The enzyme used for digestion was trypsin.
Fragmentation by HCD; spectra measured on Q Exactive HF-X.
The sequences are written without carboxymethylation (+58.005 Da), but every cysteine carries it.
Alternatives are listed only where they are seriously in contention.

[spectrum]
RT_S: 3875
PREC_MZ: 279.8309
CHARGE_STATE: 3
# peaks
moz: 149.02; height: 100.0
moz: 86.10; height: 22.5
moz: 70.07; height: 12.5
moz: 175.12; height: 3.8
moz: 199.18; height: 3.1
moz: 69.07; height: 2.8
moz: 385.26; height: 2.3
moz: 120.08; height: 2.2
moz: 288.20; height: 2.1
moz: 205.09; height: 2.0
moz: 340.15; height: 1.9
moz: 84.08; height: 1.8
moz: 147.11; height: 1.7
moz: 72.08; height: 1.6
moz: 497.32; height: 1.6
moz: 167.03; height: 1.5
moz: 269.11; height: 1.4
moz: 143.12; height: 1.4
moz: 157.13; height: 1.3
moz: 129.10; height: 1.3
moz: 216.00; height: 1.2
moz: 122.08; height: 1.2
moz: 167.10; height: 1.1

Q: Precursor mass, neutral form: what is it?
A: The value is 836.471 Da, the product of (m/z − 1.00728) and 3.

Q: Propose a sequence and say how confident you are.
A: MHAIPLR
Assignment confidence: 0.98
Other contenders: none found

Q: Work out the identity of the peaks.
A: {"immonium P": 70.07, "immonium L/I": 86.10, "y1": 175.12, "b2": 269.11, "y2": 288.20, "b3": 340.15, "y3": 385.26}

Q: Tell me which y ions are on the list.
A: y1, y2 and y3.

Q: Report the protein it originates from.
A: Guanine nucleotide-binding protein subunit beta-4 (Gnb4, P29387, Mus musculus), residues 90 to 96; it is shared, with other genes numbering 1.